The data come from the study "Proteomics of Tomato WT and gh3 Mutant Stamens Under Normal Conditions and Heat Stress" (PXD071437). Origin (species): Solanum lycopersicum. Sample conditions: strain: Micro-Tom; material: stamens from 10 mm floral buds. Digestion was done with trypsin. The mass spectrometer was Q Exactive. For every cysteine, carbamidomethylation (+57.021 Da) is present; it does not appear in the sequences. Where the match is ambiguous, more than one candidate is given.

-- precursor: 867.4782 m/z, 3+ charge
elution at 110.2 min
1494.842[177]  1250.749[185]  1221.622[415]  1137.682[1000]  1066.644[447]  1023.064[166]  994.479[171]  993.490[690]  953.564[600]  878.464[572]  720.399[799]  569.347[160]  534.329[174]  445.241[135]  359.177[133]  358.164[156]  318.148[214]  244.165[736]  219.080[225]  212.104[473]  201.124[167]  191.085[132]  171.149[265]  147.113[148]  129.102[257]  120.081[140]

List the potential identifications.
SMVIGRPVLLALEDIDGTPSFLEK
How sure: 0.90
Other possibilities: none found

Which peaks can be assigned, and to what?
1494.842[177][b14+]  1250.749[185][n/a]  1221.622[415][n/a]  1137.682[1000][b11+]  1066.644[447][b10+]  1023.064[166][n/a]  994.479[171][n/a]  993.490[690][y9+]  953.564[600][b9+]  878.464[572][y8+]  720.399[799][y6+]  569.347[160][b11++]  534.329[174][n/a]  445.241[135][n/a]  359.177[133][n/a]  358.164[156][internal LED]  318.148[214][b3+]  244.165[736][n/a]  219.080[225][b2+]  212.104[473][n/a]  201.124[167][n/a]  191.085[132][a2+]  171.149[265][n/a]  147.113[148][y1+]  129.102[257][y1-H2O+]  120.081[140][imm(F)]

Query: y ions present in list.
y1, y6, y8 and y9.

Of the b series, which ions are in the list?
b2, b3, b9, b10, b11 and b14.

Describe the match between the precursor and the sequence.
Error +7.5 ppm vs. calculated m/z 867.4717.

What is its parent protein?
Rho-GAP domain-containing protein (LOC101245542, A0A3Q7G5A0), residues 177 to 200.